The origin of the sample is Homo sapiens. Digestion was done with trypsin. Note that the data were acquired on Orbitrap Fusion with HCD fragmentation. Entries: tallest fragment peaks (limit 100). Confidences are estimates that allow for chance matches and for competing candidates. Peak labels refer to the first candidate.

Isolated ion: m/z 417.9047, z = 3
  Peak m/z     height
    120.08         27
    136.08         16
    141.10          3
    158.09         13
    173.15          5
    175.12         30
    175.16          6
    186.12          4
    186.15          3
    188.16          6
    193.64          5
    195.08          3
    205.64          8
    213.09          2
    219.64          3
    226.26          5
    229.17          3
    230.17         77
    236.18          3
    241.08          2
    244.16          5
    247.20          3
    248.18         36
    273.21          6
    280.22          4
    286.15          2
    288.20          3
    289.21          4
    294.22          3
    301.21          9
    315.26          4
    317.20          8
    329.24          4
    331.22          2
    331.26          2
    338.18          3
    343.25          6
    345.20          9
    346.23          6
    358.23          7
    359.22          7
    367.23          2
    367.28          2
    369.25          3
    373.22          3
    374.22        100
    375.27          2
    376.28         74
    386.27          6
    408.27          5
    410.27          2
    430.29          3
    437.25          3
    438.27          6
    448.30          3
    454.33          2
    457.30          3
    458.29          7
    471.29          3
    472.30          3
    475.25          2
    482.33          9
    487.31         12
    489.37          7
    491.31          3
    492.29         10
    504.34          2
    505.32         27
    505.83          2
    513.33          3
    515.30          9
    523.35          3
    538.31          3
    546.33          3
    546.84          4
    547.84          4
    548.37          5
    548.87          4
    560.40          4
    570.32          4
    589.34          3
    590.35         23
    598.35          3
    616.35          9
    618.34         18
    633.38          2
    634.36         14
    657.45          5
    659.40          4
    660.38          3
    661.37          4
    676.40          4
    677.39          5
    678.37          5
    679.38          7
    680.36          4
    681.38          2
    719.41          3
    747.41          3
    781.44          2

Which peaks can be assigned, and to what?
376.28 y1 +K[+229.1629], 505.32 y2 +E, 634.36 y3 +E, 781.44 y4 +F, 317.20 b1 +[+229.1629]-S, 374.22 b2 +G, 471.29 b3 +P, 618.34 b4 +F, 487.31 y2-H2O, 244.16 y2-H2O 2+, 616.35 y3-H2O, 289.21 a1, 346.23 a2, 590.35 a4, 120.08 immonium F, 230.17 intact tag

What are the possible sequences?
* [+229.1629]-SGPFEEK[+229.1629], probability 0.98

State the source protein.
Large ribosomal subunit protein uL2m (MRPL2, Q5T653), residues 119 to 125.

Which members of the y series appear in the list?
y1, y2, y3 and y4.